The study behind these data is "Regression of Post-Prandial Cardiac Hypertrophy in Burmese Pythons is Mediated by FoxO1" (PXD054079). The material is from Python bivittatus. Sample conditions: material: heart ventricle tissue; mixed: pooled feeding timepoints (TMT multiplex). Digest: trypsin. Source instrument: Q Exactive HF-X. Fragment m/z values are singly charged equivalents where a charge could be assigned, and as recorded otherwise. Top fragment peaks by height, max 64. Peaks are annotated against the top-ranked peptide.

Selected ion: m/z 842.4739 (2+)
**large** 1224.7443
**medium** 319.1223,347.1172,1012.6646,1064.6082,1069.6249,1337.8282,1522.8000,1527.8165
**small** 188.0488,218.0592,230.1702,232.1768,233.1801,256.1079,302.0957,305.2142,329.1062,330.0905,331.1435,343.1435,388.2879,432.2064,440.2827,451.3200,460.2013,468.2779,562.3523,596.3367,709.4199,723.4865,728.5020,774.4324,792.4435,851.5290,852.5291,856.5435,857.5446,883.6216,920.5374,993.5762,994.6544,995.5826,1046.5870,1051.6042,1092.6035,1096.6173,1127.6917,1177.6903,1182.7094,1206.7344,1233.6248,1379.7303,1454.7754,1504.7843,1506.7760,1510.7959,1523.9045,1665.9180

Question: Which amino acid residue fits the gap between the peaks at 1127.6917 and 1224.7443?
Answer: Measured gap 97.0526 versus residue mass 97.0528: a match to proline (P).

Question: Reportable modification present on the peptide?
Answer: Yes. The peptide carries the following: carbamidomethylation on C1, a TMTpro tag on K7 and a TMTpro tag on K8.

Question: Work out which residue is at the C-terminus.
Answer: Lysine [K].

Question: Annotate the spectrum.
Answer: y5 at 1224.74, a2 at 319.12, b2 at 347.12, y3 at 1012.66, y6 at 1337.83, y1 at 451.32, b3 at 460.20, y2 at 883.62, intact tag at 305.21, PDEK(+304.21) internal at 774.43, y4 at 1127.69, a3 at 432.21, b2-H2O at 329.11, b7 at 1233.62, y3-H2O at 994.65, y5-H2O at 1206.73, y7 at 1523.90, EK(+304.21) internal at 562.35

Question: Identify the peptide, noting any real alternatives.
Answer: C(+57.02)WIPDEK(+304.21)K(+304.21)
Posterior probability: 99%
Other candidates: n/a

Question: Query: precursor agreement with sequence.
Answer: Calculation gives m/z 842.4728, hence an error of +1.3 ppm.

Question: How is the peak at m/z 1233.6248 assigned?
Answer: Ion: b7. m/z: 1233.6248. Corresponds to the first 7 residues (CWIPDEK), charge 1+.

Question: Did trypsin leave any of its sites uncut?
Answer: The missed-cleavage count is 1, with no cut after K7.